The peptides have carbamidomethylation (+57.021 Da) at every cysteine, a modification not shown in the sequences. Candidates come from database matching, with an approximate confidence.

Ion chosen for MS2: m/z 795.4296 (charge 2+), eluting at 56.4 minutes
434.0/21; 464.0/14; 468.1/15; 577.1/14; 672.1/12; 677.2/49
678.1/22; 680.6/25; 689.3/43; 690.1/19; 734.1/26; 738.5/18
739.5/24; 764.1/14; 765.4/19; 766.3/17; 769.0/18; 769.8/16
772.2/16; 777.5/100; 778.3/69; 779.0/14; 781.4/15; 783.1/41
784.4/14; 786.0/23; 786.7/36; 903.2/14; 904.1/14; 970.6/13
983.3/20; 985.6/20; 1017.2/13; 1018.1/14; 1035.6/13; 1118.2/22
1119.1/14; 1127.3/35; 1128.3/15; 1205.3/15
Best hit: LVATSTNLIDQTWK, confident
Modifications: none
Precursor error: -0.9 ppm
Explained intensity: 28%
Cleavages seen: 7 of 13
Neutral mass: 1588.845 Da
Stretches of unproven order: L1-V2, A3-T4, D10-Q11, T12-K14
Explained peaks:
677.2 → y5+
689.3 → y12++
786.7 → p-H2O++
1118.2 → y9+
678.1 → y5+ 13C
434.0 → y3+
772.2 → y6-H2O+ or a8+
1205.3 → y10+
903.2 → y7+
1119.1 → y9+ 13C
1017.2 → y8+

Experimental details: Peptides were produced with trypsin as the protease. Fragmentation was done with CID. Fragments were measured at unit resolution, so match them within 0.5 m/z.